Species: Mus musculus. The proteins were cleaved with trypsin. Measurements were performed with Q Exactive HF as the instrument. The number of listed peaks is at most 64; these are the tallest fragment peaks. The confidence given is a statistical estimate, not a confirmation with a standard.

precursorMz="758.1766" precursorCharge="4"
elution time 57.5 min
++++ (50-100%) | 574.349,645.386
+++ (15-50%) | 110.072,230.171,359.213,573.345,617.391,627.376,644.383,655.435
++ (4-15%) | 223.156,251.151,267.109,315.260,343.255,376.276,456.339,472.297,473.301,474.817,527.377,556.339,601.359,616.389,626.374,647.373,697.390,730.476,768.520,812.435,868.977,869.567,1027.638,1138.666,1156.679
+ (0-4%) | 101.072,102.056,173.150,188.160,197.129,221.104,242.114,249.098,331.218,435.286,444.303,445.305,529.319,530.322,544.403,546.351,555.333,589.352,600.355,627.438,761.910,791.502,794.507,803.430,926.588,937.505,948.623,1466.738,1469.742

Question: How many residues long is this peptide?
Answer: A total of 21 residues.

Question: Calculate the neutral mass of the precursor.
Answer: The value is 3028.677 Da, the product of (m/z − 1.00728) and 4.

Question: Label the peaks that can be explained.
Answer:
101.072 → imm(Q)
102.056 → imm(E)
110.072 → imm(H)
230.171 → intact tag
315.260 → a1
343.255 → b1
376.276 → y1
456.339 → b2
474.817 → y4++
527.377 → b3
589.352 → y6++
627.438 → a4
647.373 → b10++
655.435 → b4
697.390 → y8++
761.910 → y9++
768.520 → b5
803.430 → y10-H2O++
812.435 → y10++
868.977 → y11++
869.567 → b6
926.588 → b7
937.505 → y12++
948.623 → y4
1027.638 → b8
1138.666 → b9-H2O
1156.679 → b9

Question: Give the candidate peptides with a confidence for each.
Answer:
- [+229.1629]-ILAQITGTEHLTESENDNTK[+229.1629]K[+229.1629] (99%)

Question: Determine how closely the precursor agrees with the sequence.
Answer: A theoretical m/z of 758.1735 puts the error at +4.1 ppm.